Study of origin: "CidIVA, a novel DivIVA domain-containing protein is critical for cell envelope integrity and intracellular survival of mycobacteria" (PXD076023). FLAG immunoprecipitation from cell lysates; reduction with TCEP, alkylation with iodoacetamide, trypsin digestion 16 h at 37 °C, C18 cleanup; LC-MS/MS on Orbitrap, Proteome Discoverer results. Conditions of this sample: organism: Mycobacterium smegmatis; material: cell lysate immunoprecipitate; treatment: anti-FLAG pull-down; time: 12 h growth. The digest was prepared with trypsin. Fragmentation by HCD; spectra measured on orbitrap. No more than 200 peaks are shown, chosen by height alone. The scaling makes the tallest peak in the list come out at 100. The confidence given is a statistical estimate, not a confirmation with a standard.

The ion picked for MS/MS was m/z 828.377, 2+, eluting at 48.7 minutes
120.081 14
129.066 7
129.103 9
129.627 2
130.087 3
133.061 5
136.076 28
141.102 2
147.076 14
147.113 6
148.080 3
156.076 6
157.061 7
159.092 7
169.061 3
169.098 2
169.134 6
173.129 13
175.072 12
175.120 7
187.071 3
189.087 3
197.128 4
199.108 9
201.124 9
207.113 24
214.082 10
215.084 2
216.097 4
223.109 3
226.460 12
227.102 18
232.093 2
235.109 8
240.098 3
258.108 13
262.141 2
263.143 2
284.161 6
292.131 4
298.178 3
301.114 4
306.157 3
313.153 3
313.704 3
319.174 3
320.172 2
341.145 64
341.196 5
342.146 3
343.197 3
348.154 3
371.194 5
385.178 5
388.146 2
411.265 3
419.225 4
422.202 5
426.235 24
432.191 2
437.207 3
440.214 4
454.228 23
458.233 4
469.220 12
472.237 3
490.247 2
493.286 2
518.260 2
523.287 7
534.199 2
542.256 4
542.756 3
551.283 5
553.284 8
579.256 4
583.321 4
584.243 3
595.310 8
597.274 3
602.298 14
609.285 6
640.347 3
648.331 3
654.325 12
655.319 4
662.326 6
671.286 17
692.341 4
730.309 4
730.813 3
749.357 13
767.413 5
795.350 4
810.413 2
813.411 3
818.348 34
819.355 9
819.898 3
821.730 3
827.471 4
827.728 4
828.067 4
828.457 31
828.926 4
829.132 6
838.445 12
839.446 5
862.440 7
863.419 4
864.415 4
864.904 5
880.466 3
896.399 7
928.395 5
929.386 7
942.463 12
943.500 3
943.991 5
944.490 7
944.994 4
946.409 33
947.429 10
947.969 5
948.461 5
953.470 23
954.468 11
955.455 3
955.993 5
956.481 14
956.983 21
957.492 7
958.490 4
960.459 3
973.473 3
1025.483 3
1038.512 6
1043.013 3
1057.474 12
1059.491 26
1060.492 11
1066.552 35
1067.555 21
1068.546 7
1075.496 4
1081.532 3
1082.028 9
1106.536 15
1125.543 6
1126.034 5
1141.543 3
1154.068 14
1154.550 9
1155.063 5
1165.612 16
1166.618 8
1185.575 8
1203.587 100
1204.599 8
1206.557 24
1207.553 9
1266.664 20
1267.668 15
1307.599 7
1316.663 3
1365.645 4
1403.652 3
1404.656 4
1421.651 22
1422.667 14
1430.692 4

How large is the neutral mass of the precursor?
The neutral mass is 1654.739 Da, from (m/z − 1.00728) × 2.

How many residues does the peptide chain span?
Peptide length = 14 residues.

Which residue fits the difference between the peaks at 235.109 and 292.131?
A gap of 57.022 fits glycine (G), residue mass 57.021.

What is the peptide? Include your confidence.
AYGGTFLQFSDYMR - confident, 99%

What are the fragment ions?
175.120: y(1), 306.157: y(2), 469.220: y(3), 584.243: y(4), 671.286: y(5), 818.348: y(6), 946.409: y(7), 1059.491: y(8), 1206.557: y(9), 1307.599: y(10), 1421.651: y(12), 235.109: b(2), 292.131: b(3), 597.274: b(6), 928.395: y(7)-H2O, 929.386: y(7)-NH3, 1403.652: y(12)-H2O, 432.191: b(5)-H2O, 579.256: b(6)-H2O, 692.341: b(7)-H2O, 207.113: a(2), 216.097: int GGT, 419.225: int GTFL, 120.081: F immonium, 136.076: Y immonium, 819.355: y(6) M+1, 1060.492: y(8) M+1, 1207.553: y(9) M+1, 1404.656: y(12)-H2O M+1